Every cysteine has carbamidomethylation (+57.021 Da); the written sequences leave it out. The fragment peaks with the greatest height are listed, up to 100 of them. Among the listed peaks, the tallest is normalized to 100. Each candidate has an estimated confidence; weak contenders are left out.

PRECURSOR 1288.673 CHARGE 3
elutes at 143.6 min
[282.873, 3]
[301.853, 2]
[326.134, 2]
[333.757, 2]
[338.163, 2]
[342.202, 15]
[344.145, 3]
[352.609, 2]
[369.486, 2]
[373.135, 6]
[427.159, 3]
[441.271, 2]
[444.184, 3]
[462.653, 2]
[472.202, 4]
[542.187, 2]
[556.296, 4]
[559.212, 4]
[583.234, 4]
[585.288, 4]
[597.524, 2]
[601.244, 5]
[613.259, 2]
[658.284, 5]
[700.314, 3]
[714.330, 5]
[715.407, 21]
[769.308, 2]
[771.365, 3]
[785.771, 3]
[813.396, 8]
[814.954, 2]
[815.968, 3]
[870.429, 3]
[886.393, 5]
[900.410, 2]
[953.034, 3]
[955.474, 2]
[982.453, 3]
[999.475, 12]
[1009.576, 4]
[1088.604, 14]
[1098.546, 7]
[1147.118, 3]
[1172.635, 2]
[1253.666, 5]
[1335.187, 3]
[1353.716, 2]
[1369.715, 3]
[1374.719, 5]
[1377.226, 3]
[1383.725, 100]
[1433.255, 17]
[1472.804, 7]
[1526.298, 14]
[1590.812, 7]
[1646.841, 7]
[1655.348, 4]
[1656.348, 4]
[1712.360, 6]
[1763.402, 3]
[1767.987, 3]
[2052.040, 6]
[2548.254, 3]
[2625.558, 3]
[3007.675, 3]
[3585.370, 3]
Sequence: LVEVDQEWVPYSQDASLYLRPTFIGIEPSLGVSR
Confidence: 0.90
Modifications: none; Calculated monoisotopic mass: 3862.9782 Da; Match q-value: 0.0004; Organism: Sparus aurata; Order not fixed by the main ion series: L1-E3, S12-D14, A15-S16, Y18-L19, P21-E27, P28-R34
Identified fragments: 1383.73 [y25^2]; 715.41 [y7]; 1433.26 [y26^2]; 342.20 [b3]; 1526.30 [y27^2]; 1088.60 [y20^2]; 999.48 [b8]; 813.40 [b7]; 1098.55 [b9]; 1590.81 [y28^2]; 1472.80 [y14]; 373.14 [internal-DQE]; 1712.36 [y30^2]; 1253.67 [y23^2]; 1374.72 [y25-18^2]; 472.20 [internal-EVDQ]; 559.21 [internal-DQEW]; 556.30 [b5]; 1009.58 [y18^2]; 444.18 [internal-QEW]; 344.15 [internal-EVD]; 1335.19 [y24^2]; 982.45 [b8-17]; 953.03 [y17^2]; 814.95 [y15^2]; 326.13 [internal-EVD-18]; 441.27 [b4]

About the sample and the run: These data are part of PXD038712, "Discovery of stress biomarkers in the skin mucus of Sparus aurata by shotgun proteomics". Taxonomy: Sparus aurata. Experimental condition: material: skin mucus; treatment: hypoxia. Proteins were subjected to digestion with trypsin. Measurements were performed with Q Exactive as the instrument.